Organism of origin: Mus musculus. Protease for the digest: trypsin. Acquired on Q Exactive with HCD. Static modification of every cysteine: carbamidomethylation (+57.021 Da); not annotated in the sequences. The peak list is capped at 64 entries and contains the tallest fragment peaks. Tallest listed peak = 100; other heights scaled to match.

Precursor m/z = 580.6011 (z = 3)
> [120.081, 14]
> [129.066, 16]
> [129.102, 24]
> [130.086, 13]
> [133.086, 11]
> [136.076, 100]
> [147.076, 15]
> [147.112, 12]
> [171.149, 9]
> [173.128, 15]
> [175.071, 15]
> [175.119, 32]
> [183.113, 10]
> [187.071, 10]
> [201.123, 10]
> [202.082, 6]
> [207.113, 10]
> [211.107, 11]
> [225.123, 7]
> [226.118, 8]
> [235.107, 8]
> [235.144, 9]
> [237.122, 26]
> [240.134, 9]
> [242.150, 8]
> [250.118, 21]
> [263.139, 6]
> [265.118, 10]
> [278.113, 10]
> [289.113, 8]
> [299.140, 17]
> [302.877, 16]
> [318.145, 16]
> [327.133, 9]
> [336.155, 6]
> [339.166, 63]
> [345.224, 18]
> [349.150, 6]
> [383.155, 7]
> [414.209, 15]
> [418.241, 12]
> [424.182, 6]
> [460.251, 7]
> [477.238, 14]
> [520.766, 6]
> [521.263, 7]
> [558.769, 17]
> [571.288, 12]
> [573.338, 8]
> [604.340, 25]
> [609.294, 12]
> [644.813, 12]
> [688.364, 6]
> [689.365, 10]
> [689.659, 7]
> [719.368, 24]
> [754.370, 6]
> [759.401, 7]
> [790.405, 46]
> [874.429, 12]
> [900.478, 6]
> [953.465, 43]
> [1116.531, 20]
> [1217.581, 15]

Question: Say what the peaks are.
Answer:
| m/z | ion |
|---|---|
| 175.119 | y1 |
| 418.241 | y3 |
| 604.340 | y5 |
| 719.368 | y6 |
| 790.405 | y7 |
| 953.465 | y8 |
| 477.238 | y8 2+ |
| 1116.531 | y9 |
| 558.769 | y9 2+ |
| 1217.581 | y10 |
| 609.294 | y10 2+ |
| 644.813 | y11 2+ |
| 175.071 | b2 |
| 289.113 | b3 |
| 147.076 | a2 |
| 187.071 | int. AD |
| 202.082 | int. SN |
| 207.113 | int. YA-CO |
| 235.107 | int. YA |
| 237.122 | int. TY-CO |
| 250.118 | int. NY-CO |
| 265.118 | int. TY |
| 278.113 | int. NY |
| 299.140 | int. YY-CO |
| 318.145 | int. YAT-H2O |
| 327.133 | int. YY |
| 336.155 | int. YAT |
| 349.150 | int. NYA |
| 136.076 | imm Y |

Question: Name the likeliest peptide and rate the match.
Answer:
1. SSNYATYYADSVKDR (confidence 0.99)

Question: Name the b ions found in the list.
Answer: b2 and b3.

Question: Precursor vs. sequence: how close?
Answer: From the calculated m/z, 580.6006, an error of +0.9 ppm follows.